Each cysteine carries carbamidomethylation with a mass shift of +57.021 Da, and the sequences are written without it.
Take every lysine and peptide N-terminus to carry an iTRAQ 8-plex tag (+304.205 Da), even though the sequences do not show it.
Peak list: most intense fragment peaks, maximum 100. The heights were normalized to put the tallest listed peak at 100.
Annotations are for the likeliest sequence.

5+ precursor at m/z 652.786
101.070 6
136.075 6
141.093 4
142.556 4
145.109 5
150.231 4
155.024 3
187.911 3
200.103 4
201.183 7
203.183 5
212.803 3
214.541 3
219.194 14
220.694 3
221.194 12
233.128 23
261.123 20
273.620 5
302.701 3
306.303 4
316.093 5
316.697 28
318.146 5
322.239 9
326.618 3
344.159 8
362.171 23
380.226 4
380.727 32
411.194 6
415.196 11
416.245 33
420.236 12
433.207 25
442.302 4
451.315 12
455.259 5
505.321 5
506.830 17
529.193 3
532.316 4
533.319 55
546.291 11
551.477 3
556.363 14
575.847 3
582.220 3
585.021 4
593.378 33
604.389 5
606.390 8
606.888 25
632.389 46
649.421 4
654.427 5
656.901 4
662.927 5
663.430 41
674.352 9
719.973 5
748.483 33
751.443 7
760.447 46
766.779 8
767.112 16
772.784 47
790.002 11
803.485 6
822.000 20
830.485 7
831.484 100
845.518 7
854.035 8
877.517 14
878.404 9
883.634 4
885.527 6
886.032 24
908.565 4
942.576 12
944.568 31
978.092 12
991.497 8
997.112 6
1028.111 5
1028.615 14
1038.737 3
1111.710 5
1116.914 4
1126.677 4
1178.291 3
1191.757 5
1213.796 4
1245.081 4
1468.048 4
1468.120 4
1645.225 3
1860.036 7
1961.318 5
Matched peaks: 451.32 (y1 +K), 506.83 (y3^2 +EK), 1111.71 (y4 +V), 556.36 (y4^2), 606.89 (y5^2 +T), 663.43 (y6^2 +L), 719.97 (y7^2 +L), 748.48 (y8^2 +G), 822.00 (y9^2 +M[Oxidation]), 886.03 (y10^2 +Q), 942.58 (y11^2 +I), 978.09 (y12^2 +A), 1028.62 (y13^2 +T), 772.78 (y15^3 +PY), 420.24 (b1 +D), 533.32 (b2 +L), 632.39 (b3 +V), 760.45 (b4 +Q), 831.48 (b5 +A), 944.57 (b6 +I), 654.43 (y6-18^2), 790.00 (y9-64^2), 854.04 (y10-64^2), 877.52 (y10-17^2), 505.32 (a2), 604.39 (a3), 803.49 (a5), 200.10 (internal QA), 233.13 (internal PY-28), 261.12 (internal PY), 318.15 (internal M[Oxidation]GL), 344.16 (internal PYT-18), 362.17 (internal PYT), 433.21 (internal PYTA), 546.29 (internal PYTAI), 674.35 (internal PYTAIQ), 101.07 (Q immonium), 136.08 (Y immonium)
Call: DLVQAIPYTAIQM[Oxidation]GLLTVEKK
How sure: firm, 99%
Mods: oxidation on M13; Calculated mass: 3258.9030 Da; Backbone bonds with an ion: 18 of 20; Order not shown by the fragments: P7-Y8, E19-K20

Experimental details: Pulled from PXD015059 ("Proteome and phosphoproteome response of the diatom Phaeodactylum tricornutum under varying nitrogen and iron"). Species of origin: Phaeodactylum tricornutum. Experimental condition: material: cells; fraction: fraction 4. The data come from LTQ Orbitrap Velos.